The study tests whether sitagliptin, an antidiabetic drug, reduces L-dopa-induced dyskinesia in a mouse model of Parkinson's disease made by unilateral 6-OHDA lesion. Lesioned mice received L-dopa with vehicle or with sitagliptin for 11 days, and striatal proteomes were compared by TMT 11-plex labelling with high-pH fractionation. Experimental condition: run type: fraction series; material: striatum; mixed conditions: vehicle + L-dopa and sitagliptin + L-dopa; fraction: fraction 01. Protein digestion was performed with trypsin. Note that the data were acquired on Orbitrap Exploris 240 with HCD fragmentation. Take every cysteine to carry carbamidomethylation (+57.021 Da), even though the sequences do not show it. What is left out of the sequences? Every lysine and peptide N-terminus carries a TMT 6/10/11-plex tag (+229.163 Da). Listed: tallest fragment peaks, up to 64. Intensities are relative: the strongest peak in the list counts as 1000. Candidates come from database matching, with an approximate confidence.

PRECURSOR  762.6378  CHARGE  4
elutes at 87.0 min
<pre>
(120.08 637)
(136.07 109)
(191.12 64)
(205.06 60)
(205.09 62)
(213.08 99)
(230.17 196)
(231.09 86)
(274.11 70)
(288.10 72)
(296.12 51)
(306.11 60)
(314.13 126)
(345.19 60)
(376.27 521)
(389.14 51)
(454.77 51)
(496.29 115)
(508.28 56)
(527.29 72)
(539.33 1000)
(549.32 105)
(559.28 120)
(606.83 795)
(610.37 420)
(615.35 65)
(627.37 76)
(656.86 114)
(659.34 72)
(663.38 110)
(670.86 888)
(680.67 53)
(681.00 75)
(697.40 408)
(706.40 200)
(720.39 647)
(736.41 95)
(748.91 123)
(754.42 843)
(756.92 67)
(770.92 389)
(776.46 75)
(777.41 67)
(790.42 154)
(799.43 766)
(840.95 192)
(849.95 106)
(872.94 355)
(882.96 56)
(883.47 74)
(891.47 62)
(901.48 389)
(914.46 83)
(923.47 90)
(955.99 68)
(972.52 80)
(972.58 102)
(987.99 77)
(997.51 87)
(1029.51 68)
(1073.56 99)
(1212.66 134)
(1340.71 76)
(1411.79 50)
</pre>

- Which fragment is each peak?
  immonium F: 120.08
immonium Y: 136.07
int. GM(ox): 205.06
int. FG: 205.09
int. TE-H2O: 213.08
whole tag: 230.17
int. TE: 231.09
int. TGM(ox)-H2O: 288.10
int. TGM(ox): 306.11
b(1): 345.19
y(1): 376.27
y(2): 539.33
b(8)++: 549.32
b(3): 559.28
b(9)++: 606.83
y(3): 610.37
b(10)++: 670.86
y(4): 697.40
b(11)++: 720.39
y(5)-H2O: 736.41
y(5): 754.42
b(12)++: 770.92
b(13)-H2O++: 790.42
b(13)++: 799.43
b(14)++: 872.94
y(6)-H2O: 883.47
y(6): 901.48
b(15)-H2O++: 914.46
b(15)++: 923.47
y(7): 972.52
b(16)++: 987.99
b(17)-H2O++: 1029.51
y(8): 1073.56
b(9): 1212.66
b(10): 1340.71

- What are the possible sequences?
  1. DVDRIVGLDQVTGM(ox)TETAFGSAYK 99%

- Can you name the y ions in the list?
  y1, y2, y3, y4, y5, y6, y7 and y8.

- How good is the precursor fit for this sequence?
  That is an error of -15.3 ppm, since the calculated m/z is 762.6495.

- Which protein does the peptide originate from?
  Myosin-10 (Myh10, Q61879), residues 621 to 644.